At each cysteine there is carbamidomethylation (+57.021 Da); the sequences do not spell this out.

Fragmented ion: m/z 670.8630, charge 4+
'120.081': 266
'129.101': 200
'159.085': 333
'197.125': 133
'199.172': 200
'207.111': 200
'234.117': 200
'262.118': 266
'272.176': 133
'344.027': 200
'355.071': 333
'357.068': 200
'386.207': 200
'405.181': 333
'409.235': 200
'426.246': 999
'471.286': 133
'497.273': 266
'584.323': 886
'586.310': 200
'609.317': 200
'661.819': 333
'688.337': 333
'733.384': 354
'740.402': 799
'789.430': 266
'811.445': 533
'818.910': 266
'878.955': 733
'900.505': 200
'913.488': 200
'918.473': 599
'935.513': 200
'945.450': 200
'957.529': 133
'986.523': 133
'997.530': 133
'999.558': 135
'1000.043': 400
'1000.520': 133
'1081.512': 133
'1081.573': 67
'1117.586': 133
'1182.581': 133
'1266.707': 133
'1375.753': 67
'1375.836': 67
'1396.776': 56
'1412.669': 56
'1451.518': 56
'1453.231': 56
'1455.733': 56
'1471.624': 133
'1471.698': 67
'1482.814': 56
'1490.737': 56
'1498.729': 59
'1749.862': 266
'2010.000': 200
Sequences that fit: {"(pyro)-QHNLTRPDGPKPVVSFIAGVSAPPGR": "90%"}
Mods: cyclisation to pyroglutamate on the N-terminus
Chemical formula: C120H190N36O34
Calculated monoisotopic mass: 2679.4245 Da
Precursor error: -0.6 ppm
Explained intensity: 38%
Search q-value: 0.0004
Assigned peaks: 120.081 (imm. F); 426.246 (y4); 584.323 (y6); 586.310 (b16+++); 733.384 (b6); 740.402 (y8); 811.445 (y9); 878.955 (b16++); 935.513 (b17++); 945.450 (b8); 1081.512 (b10-H2O)

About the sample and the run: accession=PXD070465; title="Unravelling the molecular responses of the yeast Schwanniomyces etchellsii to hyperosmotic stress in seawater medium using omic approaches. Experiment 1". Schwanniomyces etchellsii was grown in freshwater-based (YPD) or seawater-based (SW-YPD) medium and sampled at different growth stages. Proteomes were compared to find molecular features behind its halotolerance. The sample: organism: Schwanniomyces etchellsii; strain: CECT 11406; material: yeast cells. Proteins were digested with trypsin. Data were collected on TripleTOF 6600+.